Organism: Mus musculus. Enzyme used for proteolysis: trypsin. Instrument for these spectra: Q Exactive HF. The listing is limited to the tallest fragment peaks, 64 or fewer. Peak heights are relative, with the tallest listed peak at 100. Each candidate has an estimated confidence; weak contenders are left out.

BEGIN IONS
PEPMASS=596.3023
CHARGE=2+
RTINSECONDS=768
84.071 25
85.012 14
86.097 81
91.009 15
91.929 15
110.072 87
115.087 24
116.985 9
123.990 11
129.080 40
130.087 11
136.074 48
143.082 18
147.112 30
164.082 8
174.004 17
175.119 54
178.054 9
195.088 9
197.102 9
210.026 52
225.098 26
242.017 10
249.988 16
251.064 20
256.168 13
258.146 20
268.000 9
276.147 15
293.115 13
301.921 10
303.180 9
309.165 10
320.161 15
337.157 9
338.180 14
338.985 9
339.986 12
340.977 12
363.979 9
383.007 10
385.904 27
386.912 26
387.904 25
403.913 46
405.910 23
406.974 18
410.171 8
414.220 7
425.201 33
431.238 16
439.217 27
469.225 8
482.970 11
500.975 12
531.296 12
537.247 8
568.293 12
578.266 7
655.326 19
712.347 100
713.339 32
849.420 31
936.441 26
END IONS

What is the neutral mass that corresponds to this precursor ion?
Computed: 1190.590 Da. Method: (m/z − 1.00728) × 2.

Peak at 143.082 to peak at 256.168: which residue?
For a gap of 113.086, the match is leucine or isoleucine (L/I), with residue mass 113.084.

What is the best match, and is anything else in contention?
AALSHGSHQQR
Posterior probability: 99%
Other possibilities: none found

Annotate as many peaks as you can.
712.347 → y6
110.072 → imm. H
86.097 → imm. L/I
175.119 → y1
425.201 → y7(2+)
849.420 → y7
936.441 → y8
115.087 → a2
655.326 → y5
143.082 → b2
431.238 → y3
338.180 → int. LSH
256.168 → b3
568.293 → y4
303.180 → y2

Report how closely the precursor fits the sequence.
The calculated value is m/z 596.3025, and the resulting error is -0.4 ppm.

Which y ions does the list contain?
y1, y2, y3, y4, y5, y6, y7 and y8.